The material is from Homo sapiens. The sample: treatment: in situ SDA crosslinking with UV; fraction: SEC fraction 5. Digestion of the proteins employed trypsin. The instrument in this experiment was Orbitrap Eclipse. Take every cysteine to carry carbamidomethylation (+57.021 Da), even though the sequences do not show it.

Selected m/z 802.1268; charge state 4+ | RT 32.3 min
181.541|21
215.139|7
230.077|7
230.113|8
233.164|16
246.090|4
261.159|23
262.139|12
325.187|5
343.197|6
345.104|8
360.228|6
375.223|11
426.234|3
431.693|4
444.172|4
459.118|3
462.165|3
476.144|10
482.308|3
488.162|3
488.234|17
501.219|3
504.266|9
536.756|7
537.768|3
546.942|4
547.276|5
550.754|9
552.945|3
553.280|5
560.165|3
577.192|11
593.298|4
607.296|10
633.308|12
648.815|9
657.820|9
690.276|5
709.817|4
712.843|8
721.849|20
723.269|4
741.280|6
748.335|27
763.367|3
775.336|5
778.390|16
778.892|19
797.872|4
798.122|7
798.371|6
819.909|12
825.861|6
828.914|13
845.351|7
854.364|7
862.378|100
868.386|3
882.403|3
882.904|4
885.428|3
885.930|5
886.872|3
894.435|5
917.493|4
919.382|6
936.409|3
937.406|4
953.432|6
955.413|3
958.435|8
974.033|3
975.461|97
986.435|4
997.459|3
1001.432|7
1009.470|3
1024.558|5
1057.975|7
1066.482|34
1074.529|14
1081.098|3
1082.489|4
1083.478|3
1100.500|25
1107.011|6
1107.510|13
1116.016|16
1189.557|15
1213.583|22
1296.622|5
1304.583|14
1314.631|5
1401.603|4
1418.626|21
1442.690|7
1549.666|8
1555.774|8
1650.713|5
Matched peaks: 215.139 is int IT, 230.077 is int ND, 230.113 is int TQ, 233.164 is a2, 246.090 is int MN, 261.159 is b2, 262.139 is y2, 325.187 is int ITQ-H2O, 343.197 is int ITQ, 345.104 is int NDD, 360.228 is b3, 375.223 is y3, 431.693 is y7²⁺, 444.172 is int NDDV, 462.165 is int TMND, 476.144 is int MNDD, 488.162 is int NDEE, 488.234 is y8²⁺, 501.219 is b8²⁺, 504.266 is y4, 537.768 is y9²⁺, 550.754 is b9²⁺, 607.296 is b10²⁺, 633.308 is y5, 648.815 is b11-H2O²⁺, 657.820 is b11²⁺, 709.817 is y12²⁺, 712.843 is b12-H2O²⁺, 721.849 is b12²⁺, 741.280 is int PHCCSV, 748.335 is y6, 775.336 is y13²⁺, 778.390 is b13²⁺, 778.892 is b13²⁺ iso1, 797.872 is prec-NH3⁴⁺, 798.122 is prec-NH3⁴⁺ iso1, 798.371 is prec-NH3⁴⁺ iso2, 819.909 is b14-H2O²⁺, 825.861 is y14²⁺, 828.914 is b14²⁺, 845.351 is y7-NH3, 862.378 is y7, 882.403 is y15²⁺, 882.904 is y15²⁺ iso1, 885.428 is b15-H2O²⁺, 885.930 is b15-H2O²⁺ iso1, 894.435 is b15²⁺, 958.435 is y8-NH3, 975.461 is y8, 1001.432 is b8, 1057.975 is b18-NH3²⁺, 1066.482 is b18²⁺, 1074.529 is y9, 1082.489 is b9-H2O, 1100.500 is b9, 1107.011 is b19-H2O²⁺, 1107.510 is b19-NH3²⁺, 1116.016 is b19²⁺, 1189.557 is y10, 1213.583 is b10, 1296.622 is b11-H2O, 1304.583 is y11, 1314.631 is b11, 1401.603 is y12-NH3, 1418.626 is y12, 1442.690 is b12, 1549.666 is y13, 1555.774 is b13, 1650.713 is y14
Likeliest peptide: LFVPHCCSVITQLTMNDDVLNDEELDK (confident, 99%)
Modifications: only the fixed ones
Molecular formula: C136H217N35O48S3
Calculated mass: 3204.4777 Da
Precursor error: +0.1 ppm
Bond coverage: 20 of 26
Species: Homo sapiens
Observed mass: 3204.478 Da
Order taken from the database: L1-F2, P4-S8, D26-K27